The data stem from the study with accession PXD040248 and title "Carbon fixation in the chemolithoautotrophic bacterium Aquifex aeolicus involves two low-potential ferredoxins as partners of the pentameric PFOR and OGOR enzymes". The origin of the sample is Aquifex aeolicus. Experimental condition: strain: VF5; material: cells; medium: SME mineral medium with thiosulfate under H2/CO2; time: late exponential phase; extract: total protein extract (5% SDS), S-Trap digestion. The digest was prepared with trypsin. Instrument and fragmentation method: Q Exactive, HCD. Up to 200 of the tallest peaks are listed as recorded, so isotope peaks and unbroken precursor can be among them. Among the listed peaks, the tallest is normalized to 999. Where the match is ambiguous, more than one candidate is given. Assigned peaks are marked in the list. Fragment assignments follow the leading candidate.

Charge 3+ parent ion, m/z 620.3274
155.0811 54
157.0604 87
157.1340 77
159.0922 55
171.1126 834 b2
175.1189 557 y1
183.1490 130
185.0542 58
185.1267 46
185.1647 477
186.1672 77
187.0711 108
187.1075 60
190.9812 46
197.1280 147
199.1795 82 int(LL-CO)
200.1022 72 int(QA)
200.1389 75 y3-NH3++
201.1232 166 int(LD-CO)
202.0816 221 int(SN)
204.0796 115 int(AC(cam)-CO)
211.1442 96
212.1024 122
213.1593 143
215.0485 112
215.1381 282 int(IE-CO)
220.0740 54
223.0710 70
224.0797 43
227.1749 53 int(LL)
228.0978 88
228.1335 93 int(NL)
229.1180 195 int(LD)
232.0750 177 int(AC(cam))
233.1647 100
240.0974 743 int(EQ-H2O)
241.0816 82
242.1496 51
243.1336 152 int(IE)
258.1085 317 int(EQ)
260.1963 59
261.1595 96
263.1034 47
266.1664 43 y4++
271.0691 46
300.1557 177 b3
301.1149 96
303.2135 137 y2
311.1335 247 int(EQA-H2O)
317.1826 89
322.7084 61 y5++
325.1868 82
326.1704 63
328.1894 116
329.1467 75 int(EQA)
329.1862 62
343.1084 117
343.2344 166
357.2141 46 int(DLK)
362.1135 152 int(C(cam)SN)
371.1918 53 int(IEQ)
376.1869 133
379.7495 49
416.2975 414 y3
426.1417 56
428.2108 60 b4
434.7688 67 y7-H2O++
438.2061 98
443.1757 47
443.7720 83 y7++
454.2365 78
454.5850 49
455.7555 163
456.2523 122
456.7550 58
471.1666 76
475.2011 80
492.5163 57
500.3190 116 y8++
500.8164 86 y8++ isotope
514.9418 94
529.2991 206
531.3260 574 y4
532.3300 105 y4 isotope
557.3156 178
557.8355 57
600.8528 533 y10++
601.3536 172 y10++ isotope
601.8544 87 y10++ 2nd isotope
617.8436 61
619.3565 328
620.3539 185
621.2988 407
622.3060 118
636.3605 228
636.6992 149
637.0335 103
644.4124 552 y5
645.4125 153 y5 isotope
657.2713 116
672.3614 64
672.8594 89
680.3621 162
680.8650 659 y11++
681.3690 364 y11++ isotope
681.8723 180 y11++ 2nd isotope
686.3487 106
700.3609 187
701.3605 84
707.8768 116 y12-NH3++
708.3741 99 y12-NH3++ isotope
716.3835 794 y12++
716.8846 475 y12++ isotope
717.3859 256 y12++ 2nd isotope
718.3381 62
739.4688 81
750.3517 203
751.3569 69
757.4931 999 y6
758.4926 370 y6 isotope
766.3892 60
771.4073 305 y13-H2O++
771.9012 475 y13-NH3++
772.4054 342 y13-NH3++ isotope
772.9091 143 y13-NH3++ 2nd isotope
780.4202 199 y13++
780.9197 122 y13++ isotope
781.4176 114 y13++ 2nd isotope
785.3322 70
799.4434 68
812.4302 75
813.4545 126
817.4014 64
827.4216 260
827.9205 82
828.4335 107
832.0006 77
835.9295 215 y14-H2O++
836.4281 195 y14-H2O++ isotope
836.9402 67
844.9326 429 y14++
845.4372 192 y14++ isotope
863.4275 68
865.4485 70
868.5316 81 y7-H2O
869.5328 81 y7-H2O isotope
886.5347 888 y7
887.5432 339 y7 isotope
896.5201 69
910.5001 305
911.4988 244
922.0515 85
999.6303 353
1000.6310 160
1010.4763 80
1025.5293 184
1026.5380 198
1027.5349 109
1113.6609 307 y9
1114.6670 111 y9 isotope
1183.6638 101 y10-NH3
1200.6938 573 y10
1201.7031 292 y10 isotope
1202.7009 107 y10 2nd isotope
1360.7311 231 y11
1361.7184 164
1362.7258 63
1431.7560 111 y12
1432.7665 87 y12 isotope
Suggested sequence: GIEQAC(cam)SNLELLDLKR
How sure: 99%
Other contenders: none found
Mods: carbamidomethylation on C6
Share of listed intensity explained: 63%
Protein: Arginine biosynthesis bifunctional protein ArgJ (argJ, O67100)
Likely co-fragmented peptide: VIDPLGNPLDGK (2+), giving b2 213.1593, b3 328.1894, y5 529.2991, y7 700.3609, y9 910.5001, y10 1025.5293